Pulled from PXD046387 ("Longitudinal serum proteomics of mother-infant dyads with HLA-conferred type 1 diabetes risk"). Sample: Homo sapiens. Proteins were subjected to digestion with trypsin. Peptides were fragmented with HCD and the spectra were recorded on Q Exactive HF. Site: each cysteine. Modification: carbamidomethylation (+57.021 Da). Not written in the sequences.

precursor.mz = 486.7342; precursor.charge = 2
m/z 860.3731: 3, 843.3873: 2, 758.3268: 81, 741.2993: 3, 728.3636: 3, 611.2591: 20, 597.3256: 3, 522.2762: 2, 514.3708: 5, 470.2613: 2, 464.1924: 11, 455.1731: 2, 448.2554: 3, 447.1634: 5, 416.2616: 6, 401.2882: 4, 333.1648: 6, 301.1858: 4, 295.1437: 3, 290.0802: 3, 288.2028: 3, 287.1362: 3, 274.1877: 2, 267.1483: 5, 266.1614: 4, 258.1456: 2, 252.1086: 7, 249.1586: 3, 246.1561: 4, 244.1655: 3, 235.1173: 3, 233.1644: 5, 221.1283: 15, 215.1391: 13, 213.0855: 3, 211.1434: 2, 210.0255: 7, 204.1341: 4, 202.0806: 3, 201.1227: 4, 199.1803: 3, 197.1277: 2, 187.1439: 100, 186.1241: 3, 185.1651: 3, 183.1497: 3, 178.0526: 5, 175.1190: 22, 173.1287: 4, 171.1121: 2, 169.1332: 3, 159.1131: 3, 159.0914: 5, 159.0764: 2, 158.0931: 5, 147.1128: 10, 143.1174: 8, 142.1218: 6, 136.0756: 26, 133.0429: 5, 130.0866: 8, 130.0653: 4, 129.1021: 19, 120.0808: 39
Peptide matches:
1) TIFFCER, 95%
Formula: C44H65N11O12S
Calculated mass: 971.4535 Da
Error: +0.4 ppm
Bonds covered: 4 of 6
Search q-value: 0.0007
Species: Homo sapiens
Neutral mass: 971.454 Da
Residues the ladder does not order: T1-I2, C5-E6
Ion assignments:
m/z 175.1190: y_1
m/z 464.1924: y_3
m/z 611.2591: y_4
m/z 758.3268: y_5
m/z 215.1391: b_2
m/z 158.0931: y_1-NH3
m/z 287.1362: y_2-NH3
m/z 447.1634: y_3-NH3
m/z 741.2993: y_5-NH3
m/z 197.1277: b_2-H2O
m/z 187.1439: a_2
m/z 267.1483: internal FF-CO
m/z 290.0802: internal CE
m/z 295.1437: internal FF
m/z 455.1731: internal FFC
m/z 120.0808: immonium F
m/z 133.0429: immonium C(cam)